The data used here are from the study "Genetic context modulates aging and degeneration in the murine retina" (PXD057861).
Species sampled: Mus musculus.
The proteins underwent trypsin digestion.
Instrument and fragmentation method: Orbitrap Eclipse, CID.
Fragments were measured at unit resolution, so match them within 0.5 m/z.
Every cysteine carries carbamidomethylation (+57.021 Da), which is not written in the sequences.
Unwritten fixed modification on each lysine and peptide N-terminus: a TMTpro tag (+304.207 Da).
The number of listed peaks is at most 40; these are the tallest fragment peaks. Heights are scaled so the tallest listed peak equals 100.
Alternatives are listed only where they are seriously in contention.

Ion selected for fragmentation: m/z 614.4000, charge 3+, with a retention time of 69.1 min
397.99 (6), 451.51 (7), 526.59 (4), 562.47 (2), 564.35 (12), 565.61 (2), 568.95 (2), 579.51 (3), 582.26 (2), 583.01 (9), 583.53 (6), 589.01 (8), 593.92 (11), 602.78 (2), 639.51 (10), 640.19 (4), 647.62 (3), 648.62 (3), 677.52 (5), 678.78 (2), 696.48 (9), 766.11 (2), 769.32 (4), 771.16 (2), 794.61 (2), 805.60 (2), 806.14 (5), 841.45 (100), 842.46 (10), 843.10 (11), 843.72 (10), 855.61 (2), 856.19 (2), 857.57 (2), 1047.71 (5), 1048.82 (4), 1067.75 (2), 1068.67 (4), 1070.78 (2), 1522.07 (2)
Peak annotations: 397.99: b2++; 451.51: y1; 526.59: b4++; 564.35: y2; 583.01: b5++; 639.51: b6++; 677.52: y3; 794.61: b2; 1047.71: y6; 1048.82: y6 isotope
ID: GKPCIIIK
Estimated confidence: 99%
Lower-ranked matches: none close
PTMs: only the fixed ones
Formula: C66[13C]21H152N14[15N]6O19S
Mass error: -0.4 ppm
Matched intensity: 23%
Backbone bonds with an ion: 5 of 7
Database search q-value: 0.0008
Taxon: Mus musculus
Residues whose order the peaks leave open: G1-K2, P3-C4